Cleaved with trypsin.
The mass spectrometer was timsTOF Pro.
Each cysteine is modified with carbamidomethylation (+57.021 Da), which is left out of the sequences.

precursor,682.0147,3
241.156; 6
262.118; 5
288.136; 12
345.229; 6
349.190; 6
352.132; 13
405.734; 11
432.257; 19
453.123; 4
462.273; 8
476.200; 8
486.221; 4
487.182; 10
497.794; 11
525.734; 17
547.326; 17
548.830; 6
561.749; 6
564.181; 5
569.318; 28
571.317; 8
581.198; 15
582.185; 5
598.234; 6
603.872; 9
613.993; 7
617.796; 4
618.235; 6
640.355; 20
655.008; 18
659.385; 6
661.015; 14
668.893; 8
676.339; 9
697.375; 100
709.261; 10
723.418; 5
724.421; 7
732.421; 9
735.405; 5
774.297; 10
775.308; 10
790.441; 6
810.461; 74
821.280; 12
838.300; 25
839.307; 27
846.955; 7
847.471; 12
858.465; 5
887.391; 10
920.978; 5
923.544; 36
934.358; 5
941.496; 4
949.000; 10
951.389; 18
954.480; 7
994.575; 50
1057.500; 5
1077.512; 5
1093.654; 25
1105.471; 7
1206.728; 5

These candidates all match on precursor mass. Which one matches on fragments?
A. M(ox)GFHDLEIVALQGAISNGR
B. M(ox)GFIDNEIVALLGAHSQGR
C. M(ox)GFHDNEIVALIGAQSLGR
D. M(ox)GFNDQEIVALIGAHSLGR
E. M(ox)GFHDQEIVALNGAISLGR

D, which is M(ox)GFNDQEIVALIGAHSLGR. Number of matched b and y ions: 3 for A, 3 for B, 5 for C, 24 for D and 5 for E.

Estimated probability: 99%
Annotated peaks: 262.118 FN internal, 288.136 b3-CH4SO, 345.229 y3, 349.190 y7++, 352.132 b3, 405.734 y8++, 432.257 y4, 462.273 y9++, 486.221 DQEI internal, 487.182 NDQE internal, 497.794 y10++, 547.326 y11++, 564.181 b5-NH3, 569.318 y5, 581.198 b5, 603.872 y12++, 613.993 y17+++, 640.355 y6, 659.385 y13-H2O++, 676.339 parent-NH3+++, 697.375 y7, 709.261 b6, 723.418 y14-H2O++, 732.421 y14++, 810.461 y8, 821.280 b7-NH3, 838.300 b7, 846.955 y16++, 887.391 b8-CH4SO, 923.544 y9, 934.358 b8-NH3, 949.000 y18++, 951.389 b8, 994.575 y10, 1057.500 b10-CH4SO, 1093.654 y11, 1206.728 y12